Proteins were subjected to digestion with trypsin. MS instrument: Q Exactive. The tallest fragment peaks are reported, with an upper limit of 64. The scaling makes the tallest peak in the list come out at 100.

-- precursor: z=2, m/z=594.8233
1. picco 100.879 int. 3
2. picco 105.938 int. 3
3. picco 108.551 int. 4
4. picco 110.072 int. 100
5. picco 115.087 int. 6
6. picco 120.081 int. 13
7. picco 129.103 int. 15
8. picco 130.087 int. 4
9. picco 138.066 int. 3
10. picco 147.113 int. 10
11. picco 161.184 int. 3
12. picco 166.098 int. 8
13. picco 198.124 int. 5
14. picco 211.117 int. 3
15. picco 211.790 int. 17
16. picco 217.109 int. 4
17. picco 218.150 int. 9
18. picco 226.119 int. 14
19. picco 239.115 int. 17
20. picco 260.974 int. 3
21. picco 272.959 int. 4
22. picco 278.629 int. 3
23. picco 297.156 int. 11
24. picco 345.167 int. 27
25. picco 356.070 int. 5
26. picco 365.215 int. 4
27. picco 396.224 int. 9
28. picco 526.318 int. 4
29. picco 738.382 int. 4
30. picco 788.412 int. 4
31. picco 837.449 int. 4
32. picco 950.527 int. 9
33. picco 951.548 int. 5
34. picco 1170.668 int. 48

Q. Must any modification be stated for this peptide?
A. No reportable modification.

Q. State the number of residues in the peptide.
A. Length: 11 residues.

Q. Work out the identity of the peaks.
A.
mz,ion
147.11,y1 +K
218.15,y2 +A
365.22,y3 +F
738.38,y7
837.45,y8 +V
950.53,y9 +I
239.12,b2 +HT
129.10,y1-H2O
130.09,y1-NH3
211.12,a2
110.07,Imm-H
120.08,Imm-F

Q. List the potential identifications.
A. HTIVNTASFAK
Certainty: firm
Lower-ranked matches: -

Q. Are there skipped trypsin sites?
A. No.

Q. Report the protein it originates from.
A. Surfactin synthase subunit 2 (srfAB, Q04747), residues 1740 to 1750.

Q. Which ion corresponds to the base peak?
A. The peak at m/z 110.072 belongs to Imm-H, i.e. the immonium ion of histidine.

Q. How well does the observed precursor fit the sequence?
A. m/z (calc) = 594.8222; error = +1.8 ppm.